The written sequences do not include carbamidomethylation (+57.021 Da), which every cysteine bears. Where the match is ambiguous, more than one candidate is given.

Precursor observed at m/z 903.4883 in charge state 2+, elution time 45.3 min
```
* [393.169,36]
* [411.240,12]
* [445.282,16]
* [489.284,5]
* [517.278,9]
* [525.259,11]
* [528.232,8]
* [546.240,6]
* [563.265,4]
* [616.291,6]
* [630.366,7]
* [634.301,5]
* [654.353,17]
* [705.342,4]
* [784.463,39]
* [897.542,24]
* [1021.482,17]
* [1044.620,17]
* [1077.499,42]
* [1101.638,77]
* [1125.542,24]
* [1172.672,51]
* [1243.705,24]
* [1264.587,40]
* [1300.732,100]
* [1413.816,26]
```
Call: W[Trp->Kynurenin]AMLGAAGFIIPEALNK, probability 0.85
Mods: oxidation to kynurenine on W1 | Molecular formula: C84H132N20O22S | Calculated monoisotopic mass: 1804.9546 Da | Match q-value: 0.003 | Order not shown by the fragments: W1-M3, I11-E13, A14-K17
Identified fragments: y4 445.282, b5 563.265, b6-18 616.291, b6 634.301, y6-17 654.353, b7 705.342, y7 784.463, y8 897.542, y9 1044.620, y10 1101.638, y11 1172.672, y12 1243.705, y13 1300.732, y14 1413.816

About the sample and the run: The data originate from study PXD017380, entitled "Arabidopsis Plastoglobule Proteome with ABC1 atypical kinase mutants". Species: Arabidopsis thaliana. The sample: strain: Col-0; time: 2.5 weeks growth; medium: soil, 16 hour photoperiod. Proteins were cut into peptides with trypsin. Data acquired on Q Exactive.